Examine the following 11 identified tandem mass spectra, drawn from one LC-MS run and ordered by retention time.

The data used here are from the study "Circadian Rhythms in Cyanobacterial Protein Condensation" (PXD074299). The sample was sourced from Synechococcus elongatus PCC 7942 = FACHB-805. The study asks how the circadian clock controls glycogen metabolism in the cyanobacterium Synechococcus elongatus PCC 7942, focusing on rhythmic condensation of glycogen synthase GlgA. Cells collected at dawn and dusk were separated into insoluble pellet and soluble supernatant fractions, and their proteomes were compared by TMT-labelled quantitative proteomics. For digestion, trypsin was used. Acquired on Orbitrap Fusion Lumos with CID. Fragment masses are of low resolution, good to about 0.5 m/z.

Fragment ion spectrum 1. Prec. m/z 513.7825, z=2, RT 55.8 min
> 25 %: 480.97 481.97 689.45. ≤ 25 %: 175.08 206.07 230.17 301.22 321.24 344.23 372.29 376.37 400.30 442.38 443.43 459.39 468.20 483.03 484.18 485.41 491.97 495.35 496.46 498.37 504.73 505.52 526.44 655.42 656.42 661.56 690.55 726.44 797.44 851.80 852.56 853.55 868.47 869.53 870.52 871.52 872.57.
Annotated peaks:
175.08: y1
655.42: y5
726.44: y6
301.22: b1
372.29: b2
526.44: b4
689.45: b5
852.56: b6
321.24: y2-NH3
344.23: a2
498.37: a4
504.73: precursor-H2O++
690.55: b5 iso1
853.55: b6 iso1
Best candidate: [TMT6plex]-AAPGYYR
P(correct): 0.98
Also possible: -

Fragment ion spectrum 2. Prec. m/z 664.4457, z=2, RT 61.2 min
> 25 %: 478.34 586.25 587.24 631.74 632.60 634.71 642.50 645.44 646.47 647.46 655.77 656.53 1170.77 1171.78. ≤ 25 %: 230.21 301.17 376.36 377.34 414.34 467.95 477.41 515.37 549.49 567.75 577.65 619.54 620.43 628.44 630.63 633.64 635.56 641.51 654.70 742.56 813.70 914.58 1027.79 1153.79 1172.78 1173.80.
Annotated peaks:
645.44: y3
742.56: y4
914.58: y6
1027.79: y7
301.17: b1
414.34: b2
515.37: b3
586.25: b4
1153.79: b7
628.44: y3-NH3
655.77: precursor-H2O++
587.24: b4 iso1
Best candidate: [TMT6plex]-ALTAPLK[TMT6plex]R
P(correct): 0.99
Also possible: -

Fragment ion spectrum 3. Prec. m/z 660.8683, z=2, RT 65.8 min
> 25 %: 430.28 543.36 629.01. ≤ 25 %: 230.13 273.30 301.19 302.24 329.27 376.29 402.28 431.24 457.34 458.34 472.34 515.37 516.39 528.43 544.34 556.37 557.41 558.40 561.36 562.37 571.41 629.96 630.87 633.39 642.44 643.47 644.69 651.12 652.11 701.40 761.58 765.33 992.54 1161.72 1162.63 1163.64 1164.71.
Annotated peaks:
765.33: y7
329.27: b1
457.34: b2
556.37: b3
301.19: a1
Best candidate: [TMT6plex]-VQVPAAM[Oxidation]FGR
P(correct): 0.90
Also possible: -

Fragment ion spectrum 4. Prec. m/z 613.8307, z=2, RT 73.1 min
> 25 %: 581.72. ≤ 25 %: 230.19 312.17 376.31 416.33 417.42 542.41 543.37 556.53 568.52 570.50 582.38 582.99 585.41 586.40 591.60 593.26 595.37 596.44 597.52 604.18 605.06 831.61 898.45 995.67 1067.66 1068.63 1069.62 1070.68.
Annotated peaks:
604.18: b3
995.67: b6
Best candidate: [TMT6plex]-M[Oxidation]NLFFPGR
P(correct): 0.90
Also possible: -

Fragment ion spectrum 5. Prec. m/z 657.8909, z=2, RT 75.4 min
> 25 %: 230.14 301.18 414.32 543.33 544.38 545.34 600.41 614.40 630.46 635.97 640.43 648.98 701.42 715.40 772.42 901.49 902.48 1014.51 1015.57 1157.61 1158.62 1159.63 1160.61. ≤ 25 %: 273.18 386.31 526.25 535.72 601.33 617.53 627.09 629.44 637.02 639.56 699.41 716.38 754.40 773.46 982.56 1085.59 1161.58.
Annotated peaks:
543.33: y5
614.40: y6
715.40: y7
901.49: y8
1014.51: y9
301.18: b1
414.32: b2
600.41: b3
701.42: b4
772.42: b5
982.56: b7
526.25: y5-NH3
754.40: b5-H2O
273.18: a1
386.31: a2
648.98: precursor-H2O++
601.33: b3 iso1
716.38: y7 iso1
773.46: b5 iso1
902.48: y8 iso1
1015.57: y9 iso1
Best candidate: [TMT6plex]-AIWTAPLTGR
P(correct): 0.99
Also possible: -

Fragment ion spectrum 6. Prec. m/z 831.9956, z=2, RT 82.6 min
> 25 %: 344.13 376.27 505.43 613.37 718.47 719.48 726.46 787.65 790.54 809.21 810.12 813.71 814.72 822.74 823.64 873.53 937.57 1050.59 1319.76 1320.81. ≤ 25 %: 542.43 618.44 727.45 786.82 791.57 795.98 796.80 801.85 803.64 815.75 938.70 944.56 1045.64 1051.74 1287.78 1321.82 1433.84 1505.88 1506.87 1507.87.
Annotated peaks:
376.27: y1
505.43: y2
618.44: y3
719.48: y4
790.54: y5
937.57: y6
1050.59: y7
1319.76: y10
344.13: b1
542.43: b3
613.37: b4
726.46: b5
873.53: b6
944.56: b7
1045.64: b8
1287.78: b10
822.74: precursor-H2O++
727.45: b5 iso1
791.57: y5 iso1
938.70: y6 iso1
1051.74: y7 iso1
1320.81: y10 iso1
Best candidate: [TMT6plex]-NPTALFATIEK[TMT6plex]
P(correct): 0.99
Also possible: -

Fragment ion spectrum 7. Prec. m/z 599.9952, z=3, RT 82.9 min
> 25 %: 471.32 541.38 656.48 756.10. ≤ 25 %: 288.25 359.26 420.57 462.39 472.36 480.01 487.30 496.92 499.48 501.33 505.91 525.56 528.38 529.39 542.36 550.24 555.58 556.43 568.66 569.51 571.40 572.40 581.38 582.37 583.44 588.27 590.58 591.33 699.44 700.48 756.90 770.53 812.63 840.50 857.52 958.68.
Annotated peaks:
288.25: y2
359.26: y3
487.30: y4
699.44: y6
770.53: y7
857.52: y8
958.68: y9
480.01: y9++
550.24: b8++
656.48: b10++
756.10: b12++
812.63: b13++
582.37: y5-H2O
505.91: b7-H2O++
541.38: b8-H2O++
840.50: b5 or y8-NH3
700.48: y6 iso1
Best candidate: [TMT6plex]-SM[Oxidation]YNVTSAVIQALR
P(correct): 0.99
Also possible: -

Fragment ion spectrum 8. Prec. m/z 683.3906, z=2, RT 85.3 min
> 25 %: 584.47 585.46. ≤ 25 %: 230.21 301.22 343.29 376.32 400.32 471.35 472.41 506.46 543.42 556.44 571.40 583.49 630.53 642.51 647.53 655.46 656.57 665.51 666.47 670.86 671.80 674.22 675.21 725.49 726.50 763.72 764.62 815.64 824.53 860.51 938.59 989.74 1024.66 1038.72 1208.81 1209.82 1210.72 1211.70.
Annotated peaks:
989.74: y9
674.22: precursor-H2O++
675.21: precursor-NH3++
Best candidate: [TMT6plex]-FEIALGSFPR
P(correct): 0.90
Also possible: -

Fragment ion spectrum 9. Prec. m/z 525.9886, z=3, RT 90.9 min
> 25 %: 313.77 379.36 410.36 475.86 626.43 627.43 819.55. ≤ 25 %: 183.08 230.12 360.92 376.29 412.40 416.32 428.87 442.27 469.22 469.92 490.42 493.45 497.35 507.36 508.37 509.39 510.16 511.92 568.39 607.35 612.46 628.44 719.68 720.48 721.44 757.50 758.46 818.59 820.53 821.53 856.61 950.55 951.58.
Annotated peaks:
626.43: y5
313.77: y5++
757.50: y6
379.36: y6++
856.61: y7
428.87: y7++
607.35: b3
720.48: b4
819.55: b5
410.36: b5++
950.55: b6
475.86: b6++
627.43: y5 iso1
721.44: b4 iso1
758.46: y6 iso1
820.53: b5 iso1
951.58: b6 iso1
Best candidate: [TMT6plex]-ITYLVMPIQLR
P(correct): 0.99
Also possible: -

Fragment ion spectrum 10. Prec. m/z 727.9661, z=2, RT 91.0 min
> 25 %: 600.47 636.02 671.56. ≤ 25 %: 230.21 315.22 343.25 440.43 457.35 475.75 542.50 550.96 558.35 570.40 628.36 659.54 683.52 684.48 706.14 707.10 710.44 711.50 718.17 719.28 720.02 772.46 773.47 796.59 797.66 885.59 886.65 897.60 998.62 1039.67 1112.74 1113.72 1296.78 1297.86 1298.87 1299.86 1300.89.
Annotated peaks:
558.35: y5
659.54: y6
772.46: y7
885.59: y8
998.62: y9
1112.74: y10
343.25: b1
457.35: b2
570.40: b3
683.52: b4
796.59: b5
897.60: b6
1039.67: b8
440.43: b2-NH3
315.22: a1
542.50: a3
719.28: precursor-H2O++
684.48: b4 iso1
773.47: y7 iso1
797.66: b5 iso1
886.65: y8 iso1
1113.72: y10 iso1
Best candidate: [TMT6plex]-INLLLTAAQLR
P(correct): 0.99
Also possible: -

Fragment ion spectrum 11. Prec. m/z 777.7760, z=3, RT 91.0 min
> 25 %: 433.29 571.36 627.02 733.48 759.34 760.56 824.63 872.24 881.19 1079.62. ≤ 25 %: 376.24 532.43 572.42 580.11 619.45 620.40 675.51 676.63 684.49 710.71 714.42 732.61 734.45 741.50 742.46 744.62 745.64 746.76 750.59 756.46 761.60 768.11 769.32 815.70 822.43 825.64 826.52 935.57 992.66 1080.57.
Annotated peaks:
571.36: y5
684.49: y6
627.02: y11++
675.51: b4
822.43: b5
935.57: b6
992.66: b7
1079.62: b8
768.11: b12++
824.63: b13++
881.19: b14++
572.42: y5 iso1
1080.57: b8 iso1
Best candidate: [TMT6plex]-FVAQFIGSPPM[Oxidation]NLIPVTVR
P(correct): 0.90
Also possible: -